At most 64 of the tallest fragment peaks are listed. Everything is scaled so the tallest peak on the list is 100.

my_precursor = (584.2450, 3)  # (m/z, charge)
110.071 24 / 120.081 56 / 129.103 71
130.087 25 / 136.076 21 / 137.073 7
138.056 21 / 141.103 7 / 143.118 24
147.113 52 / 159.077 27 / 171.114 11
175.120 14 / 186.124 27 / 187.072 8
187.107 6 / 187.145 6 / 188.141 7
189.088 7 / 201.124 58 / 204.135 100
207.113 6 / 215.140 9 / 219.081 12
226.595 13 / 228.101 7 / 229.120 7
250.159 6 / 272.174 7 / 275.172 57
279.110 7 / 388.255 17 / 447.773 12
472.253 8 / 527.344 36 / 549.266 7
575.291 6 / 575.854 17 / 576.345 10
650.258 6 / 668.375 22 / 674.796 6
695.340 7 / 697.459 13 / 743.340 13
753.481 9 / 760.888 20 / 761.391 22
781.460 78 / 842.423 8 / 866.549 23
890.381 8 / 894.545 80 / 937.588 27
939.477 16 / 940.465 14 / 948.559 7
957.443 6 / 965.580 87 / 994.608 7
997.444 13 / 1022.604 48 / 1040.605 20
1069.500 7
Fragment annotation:
110.071 H immonium
120.081 F immonium
159.077 a2
175.120 y1
187.072 b2
549.266 y5
674.796 y12++
743.340 y7
842.423 y8
957.443 y9
Likeliest peptide: DATDDFEDVGHSESAR (confidence 90%)
PTMs: none
Calculated mass: 1749.7078 Da
Matched intensity: 12%
Bond coverage: 7 of 15
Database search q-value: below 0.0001
Observed mass: 1749.713 Da
Stretches of unproven order: D1-A2, T3-D4, D5-E7, G10-H11, S12-A15
Further peaks fit a co-eluting peptide: DTVRPVILAGK [z=2] - y1 147.113, y2 204.135, y3 275.172, y4 388.255, b4 472.253, b6 668.375, b7 781.460, b8 894.545, b9 965.580, b10 1022.604

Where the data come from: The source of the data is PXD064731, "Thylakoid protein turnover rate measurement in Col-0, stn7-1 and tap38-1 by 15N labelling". Derived from Arabidopsis thaliana. Experimental condition: strain: Col-0; genotype: wild type; treatment: 15N metabolic labelling. Digestion of the proteins employed trypsin. Data were collected with HCD fragmentation on Orbitrap Exploris 240.